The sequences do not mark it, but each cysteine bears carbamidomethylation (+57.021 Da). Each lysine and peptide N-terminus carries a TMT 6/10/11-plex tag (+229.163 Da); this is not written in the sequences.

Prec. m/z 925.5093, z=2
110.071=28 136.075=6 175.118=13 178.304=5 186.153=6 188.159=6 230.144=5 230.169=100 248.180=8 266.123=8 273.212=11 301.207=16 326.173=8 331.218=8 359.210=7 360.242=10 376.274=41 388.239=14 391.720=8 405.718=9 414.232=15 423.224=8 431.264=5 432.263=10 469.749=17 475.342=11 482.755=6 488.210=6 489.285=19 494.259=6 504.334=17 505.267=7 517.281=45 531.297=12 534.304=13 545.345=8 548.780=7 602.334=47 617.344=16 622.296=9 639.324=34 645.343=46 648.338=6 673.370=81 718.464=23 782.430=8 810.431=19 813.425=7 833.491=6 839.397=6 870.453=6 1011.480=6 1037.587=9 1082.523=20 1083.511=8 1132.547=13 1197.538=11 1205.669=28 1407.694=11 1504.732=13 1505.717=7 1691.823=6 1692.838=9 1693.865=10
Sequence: ASEQPAGFDTLQK, 0.99
Mods: only the fixed ones
Formula: C76[13C]8H134N18[15N]2O26
Matched intensity: 44%
Cleavages seen: 10 of 12
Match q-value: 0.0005
Protein match: Phosphatidylinositol-3,5-bisphosphate 3-phosphatase MTMR3 (Mtmr3, Q8K296)
Protein positions: 936-948
Protein's organism: Mus musculus
Measured neutral mass: 1849.004 Da
Peaks accounted for: 230.169 = cleaved tag; 273.212 = a1; 301.207 = b1; 360.242 = a2; 376.274 = y1; 388.239 = b2; 488.210 = internal PAGFD; 489.285 = a3; 504.334 = y2; 517.281 = b3; 617.344 = a4; 645.343 = b4; 718.464 = y4; 813.425 = b6; 833.491 = y5; 870.453 = b7; 1037.587 = y7; 1132.547 = b9; 1205.669 = y9
Likely interfering peptide: ETAAAHQASSSPPIDAATAEPYGFR/3 at m/z 925.46, with 175.118 = y1; 531.297 = b3; 602.334 = b4; 639.324 = y5; 673.370 = b5; 810.431 = b6; 1082.523 = y10; 1407.694 = y13; 1504.732 = y14; 1692.838 = b15

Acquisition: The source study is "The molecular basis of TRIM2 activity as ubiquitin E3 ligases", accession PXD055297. The study's record names Homo sapiens and Mus musculus. Recorded for this sample: method: TMT isobaric labelling, high pH reversed-phase fractionation, nanoLC-MS/MS DDA; fraction: fraction 10. For digestion, trypsin was used. Fragmentation: HCD.